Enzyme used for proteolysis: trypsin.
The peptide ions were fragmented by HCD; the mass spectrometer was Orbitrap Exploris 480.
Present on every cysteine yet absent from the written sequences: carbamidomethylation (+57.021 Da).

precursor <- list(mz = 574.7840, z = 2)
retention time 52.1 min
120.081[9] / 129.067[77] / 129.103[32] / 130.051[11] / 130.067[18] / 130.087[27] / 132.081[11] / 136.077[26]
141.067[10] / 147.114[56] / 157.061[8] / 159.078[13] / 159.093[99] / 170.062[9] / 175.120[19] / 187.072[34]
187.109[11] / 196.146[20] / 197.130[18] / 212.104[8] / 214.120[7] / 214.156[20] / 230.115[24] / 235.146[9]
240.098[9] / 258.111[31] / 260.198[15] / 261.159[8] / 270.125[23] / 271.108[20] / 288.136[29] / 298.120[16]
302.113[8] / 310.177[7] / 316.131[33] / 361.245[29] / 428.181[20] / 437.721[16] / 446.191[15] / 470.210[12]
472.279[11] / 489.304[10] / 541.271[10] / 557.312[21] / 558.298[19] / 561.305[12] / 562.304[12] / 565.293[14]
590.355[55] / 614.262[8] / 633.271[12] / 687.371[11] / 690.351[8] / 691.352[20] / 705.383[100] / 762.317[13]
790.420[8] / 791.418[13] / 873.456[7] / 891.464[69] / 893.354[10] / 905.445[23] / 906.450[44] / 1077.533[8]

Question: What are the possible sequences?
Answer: AGEWDTQTIK (0.99)

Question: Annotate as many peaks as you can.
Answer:
147.114 y1
260.198 y2
361.245 y3
489.304 y4
590.355 y5
705.383 y6
891.464 y7
1077.533 y9
129.067 b2
258.111 b3
129.103 y1-H2O
130.087 y1-NH3
472.279 y4-NH3
687.371 y6-H2O
873.456 y7-H2O
437.721 y7-NH3^2+
240.098 b3-H2O
230.115 a3
159.078 internal GE-CO
187.072 internal GE
288.136 internal EW-CO
298.120 internal EW-H2O
316.131 internal EW
446.191 internal DTQT
159.093 immonium W

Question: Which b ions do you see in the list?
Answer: b2 and b3.

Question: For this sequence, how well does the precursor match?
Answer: Calculated m/z: 574.7828; error: +2.2 ppm.

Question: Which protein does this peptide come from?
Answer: Phenoloxidase-activating factor 2 (733001, Q1HPQ5), residues 201 to 210.